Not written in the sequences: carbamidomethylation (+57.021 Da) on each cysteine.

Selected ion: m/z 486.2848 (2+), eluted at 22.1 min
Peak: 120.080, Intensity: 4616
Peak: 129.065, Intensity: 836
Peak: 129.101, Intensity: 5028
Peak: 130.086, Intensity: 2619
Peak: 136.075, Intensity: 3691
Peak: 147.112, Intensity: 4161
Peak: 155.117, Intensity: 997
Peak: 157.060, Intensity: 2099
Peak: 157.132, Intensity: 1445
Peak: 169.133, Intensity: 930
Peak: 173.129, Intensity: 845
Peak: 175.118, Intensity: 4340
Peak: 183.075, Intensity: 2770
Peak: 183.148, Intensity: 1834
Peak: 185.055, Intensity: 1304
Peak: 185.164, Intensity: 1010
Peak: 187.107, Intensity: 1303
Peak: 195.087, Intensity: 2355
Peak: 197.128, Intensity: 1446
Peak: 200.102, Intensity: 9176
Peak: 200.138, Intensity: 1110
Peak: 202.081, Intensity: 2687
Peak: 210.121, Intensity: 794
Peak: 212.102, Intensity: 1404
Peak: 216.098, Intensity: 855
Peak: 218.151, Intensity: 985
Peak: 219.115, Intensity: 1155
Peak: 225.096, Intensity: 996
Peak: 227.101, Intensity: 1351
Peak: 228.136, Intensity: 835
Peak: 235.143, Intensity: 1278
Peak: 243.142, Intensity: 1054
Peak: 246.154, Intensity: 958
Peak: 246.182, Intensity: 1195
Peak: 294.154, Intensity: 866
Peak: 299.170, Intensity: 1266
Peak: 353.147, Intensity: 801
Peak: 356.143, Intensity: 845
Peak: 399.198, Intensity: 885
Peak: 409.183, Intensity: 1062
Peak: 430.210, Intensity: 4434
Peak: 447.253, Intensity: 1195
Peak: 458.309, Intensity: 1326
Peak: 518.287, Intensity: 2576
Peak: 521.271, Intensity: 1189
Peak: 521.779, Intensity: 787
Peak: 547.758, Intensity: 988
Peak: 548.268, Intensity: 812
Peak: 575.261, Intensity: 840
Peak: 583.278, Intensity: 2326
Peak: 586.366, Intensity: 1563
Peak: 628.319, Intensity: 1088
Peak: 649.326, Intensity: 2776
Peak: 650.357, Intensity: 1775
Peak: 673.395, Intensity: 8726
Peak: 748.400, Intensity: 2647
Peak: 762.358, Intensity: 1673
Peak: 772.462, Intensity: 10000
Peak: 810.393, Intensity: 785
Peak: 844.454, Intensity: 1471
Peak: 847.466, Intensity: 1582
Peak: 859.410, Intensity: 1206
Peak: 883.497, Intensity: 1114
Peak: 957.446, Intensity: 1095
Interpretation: AQVSQVLAR (high)
Elemental formula: C41H74N14O13
Theoretical neutral mass: 970.5560 Da
Precursor error: -1.0 ppm
Cleavages seen: 6 of 8
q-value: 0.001
Source protein: Armadillo repeat-containing protein 4 (CELE_Y57A10A.27, Q9U210)
Protein positions: 263-271
Taxon: Caenorhabditis elegans
Observed mass: 970.555 Da
Residues whose order the peaks leave open: A1-Q2, V6-L7
Peak labels:
ion	m/z
y1 +R	175.118
y2 +A	246.154
y4 +VL	458.309
y5 +Q	586.366
y6 +S	673.395
y7 +V	772.462
b2 +AQ	200.102
b3 +V	299.170
y8-NH3	883.497
b2-NH3	183.075

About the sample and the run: The sample was prepared from Caenorhabditis elegans. The sample: material: embryos; treatment: heat stress (26 °C); extract: GFP-Trap immunoprecipitation. Enzyme: trypsin. Setup: Orbitrap Exploris 480, HCD.